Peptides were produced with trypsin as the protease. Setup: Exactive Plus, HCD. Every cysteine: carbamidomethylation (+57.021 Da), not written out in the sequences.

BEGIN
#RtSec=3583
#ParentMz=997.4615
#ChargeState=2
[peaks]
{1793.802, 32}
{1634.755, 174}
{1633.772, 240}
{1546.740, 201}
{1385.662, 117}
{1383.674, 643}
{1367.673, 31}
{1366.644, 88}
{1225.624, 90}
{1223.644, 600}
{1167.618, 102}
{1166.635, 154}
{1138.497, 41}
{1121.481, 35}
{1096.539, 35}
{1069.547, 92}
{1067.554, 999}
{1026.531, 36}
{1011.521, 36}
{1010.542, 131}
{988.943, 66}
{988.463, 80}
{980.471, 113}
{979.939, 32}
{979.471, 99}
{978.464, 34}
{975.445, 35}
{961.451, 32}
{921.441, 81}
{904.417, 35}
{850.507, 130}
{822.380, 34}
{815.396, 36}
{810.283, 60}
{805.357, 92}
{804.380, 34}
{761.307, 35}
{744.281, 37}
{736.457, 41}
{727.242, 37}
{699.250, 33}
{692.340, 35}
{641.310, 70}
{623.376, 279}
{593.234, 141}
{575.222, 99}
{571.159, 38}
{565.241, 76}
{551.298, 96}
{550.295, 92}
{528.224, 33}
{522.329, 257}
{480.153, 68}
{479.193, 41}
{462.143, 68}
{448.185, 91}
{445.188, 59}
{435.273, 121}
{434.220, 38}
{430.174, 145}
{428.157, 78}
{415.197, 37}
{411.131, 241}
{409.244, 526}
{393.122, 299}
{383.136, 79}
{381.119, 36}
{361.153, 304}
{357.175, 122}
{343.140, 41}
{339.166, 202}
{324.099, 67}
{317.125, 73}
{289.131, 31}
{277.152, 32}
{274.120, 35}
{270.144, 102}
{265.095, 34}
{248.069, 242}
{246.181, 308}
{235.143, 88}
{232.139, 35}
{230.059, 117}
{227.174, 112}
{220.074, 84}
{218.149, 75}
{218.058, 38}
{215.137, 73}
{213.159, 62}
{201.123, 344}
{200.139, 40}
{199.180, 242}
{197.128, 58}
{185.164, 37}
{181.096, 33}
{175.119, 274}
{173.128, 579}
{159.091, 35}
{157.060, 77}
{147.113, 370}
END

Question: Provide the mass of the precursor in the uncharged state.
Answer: 1992.908 Da, i.e. (m/z − 1.00728) × 2.

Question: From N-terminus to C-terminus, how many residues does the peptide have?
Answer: 17 amino acid residues.

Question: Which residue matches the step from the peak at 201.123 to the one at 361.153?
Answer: The match is cysteine (C) with carbamidomethylation: gap 160.030, residue mass 160.031.

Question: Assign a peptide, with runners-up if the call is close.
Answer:
1. SICSYCGVGCNLTLYVK - high

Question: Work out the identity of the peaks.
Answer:
m/z 147.113: y(1) +K
m/z 246.181: y(2) +V
m/z 409.244: y(3) +Y
m/z 522.329: y(4) +L
m/z 623.376: y(5) +T
m/z 736.457: y(6) +L
m/z 850.507: y(7) +N
m/z 1010.542: y(8) +C
m/z 1067.554: y(9) +G
m/z 1223.644: y(11) +GV
m/z 1383.674: y(12) +C
m/z 692.340: y(12)++
m/z 1546.740: y(13) +Y
m/z 1633.772: y(14) +S
m/z 1793.802: y(15) +C
m/z 201.123: b(2) +SI
m/z 361.153: b(3) +C
m/z 448.185: b(4) +S
m/z 1366.644: y(12)-NH3
m/z 343.140: b(3)-H2O
m/z 430.174: b(4)-H2O
m/z 593.234: b(5)-H2O
m/z 810.283: b(7)-H2O
m/z 173.128: a(2)
m/z 988.463: precursor-H2O++
m/z 988.943: precursor-NH3++
m/z 197.128: internal LT-H2O
m/z 215.137: internal LT
m/z 218.058: internal CG
m/z 220.074: internal CS-CO
m/z 230.059: internal CS-H2O
m/z 248.069: internal CS
m/z 274.120: internal IC
m/z 277.152: internal LY
m/z 317.125: internal CGV
m/z 324.099: internal YC
m/z 381.119: internal YCG
m/z 393.122: internal CSY-H2O
m/z 411.131: internal CSY
m/z 445.188: internal GCNL
m/z 571.159: internal CSYC

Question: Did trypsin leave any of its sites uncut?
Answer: No site was missed.

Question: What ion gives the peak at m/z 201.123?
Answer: m/z 201.123 is b(2): the first 2 residues (SI), charge 1+.

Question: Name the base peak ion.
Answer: Ion: y(9). m/z: 1067.554. Corresponds to the last 9 residues (GCNLTLYVK), charge 1+.

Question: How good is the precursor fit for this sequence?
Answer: Calculation gives m/z 997.4626, hence an error of -1.1 ppm.